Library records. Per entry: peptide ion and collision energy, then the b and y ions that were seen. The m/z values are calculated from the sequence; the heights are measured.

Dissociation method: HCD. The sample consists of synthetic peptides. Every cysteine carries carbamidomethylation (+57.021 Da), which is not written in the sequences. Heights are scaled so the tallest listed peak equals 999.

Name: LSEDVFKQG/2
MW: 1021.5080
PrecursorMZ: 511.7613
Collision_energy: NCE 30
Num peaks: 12
201.123 839 b2
204.098 280 y2
330.166 60 b3
332.193 609 y3
445.193 240 b4
479.261 529 y4
544.261 160 b5
578.330 200 y5
691.330 90 b6
693.357 500 y6
822.399 679 y7
909.431 999 y8

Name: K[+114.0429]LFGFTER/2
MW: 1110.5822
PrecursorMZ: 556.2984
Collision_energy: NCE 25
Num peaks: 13
175.119 40 y1
304.162 30 y2
356.229 310 b2
405.209 80 y3
503.298 200 b3
552.278 50 y4
560.319 30 b4
609.299 350 y5
707.388 40 b5
756.367 999 y6
808.435 20 b6
869.452 140 y7
937.478 30 b7

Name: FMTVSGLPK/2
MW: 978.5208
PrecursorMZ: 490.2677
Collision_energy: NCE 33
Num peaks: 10
147.113 50 y1
244.166 929 y2
279.116 210 b2
357.250 30 y3
380.164 60 b3
414.271 70 y4
501.303 300 y5
600.372 200 y6
701.419 999 y7
832.460 170 y8

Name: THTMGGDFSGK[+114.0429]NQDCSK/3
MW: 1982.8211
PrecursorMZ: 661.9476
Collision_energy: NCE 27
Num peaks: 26
147.113 150 y1
234.145 200 y2
239.114 999 b2
340.162 210 b3
394.175 250 y3
497.225 210 y7^2
509.202 240 y4
525.735 230 y8^2
569.251 230 y9^2
617.269 80 b11^2
637.261 300 y5
642.786 190 y10^2
700.272 420 b7
728.810 80 y12^2
751.304 759 y6
757.320 280 y13^2
795.834 100 b14^2
822.841 290 y14^2
847.340 270 b8
873.365 679 y15^2
934.372 160 b9
991.394 100 b10
993.442 90 y7
1050.463 280 y8
1137.495 200 y9
1284.564 60 y10

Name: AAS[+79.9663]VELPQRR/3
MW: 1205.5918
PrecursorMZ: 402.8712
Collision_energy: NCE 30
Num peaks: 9
143.081 300 b2
175.119 390 y1
278.669 320 y4^2
310.080 50 b3
335.211 819 y5^2
399.733 999 y6^2
449.267 539 y7^2
532.766 70 y8^2
556.331 230 y4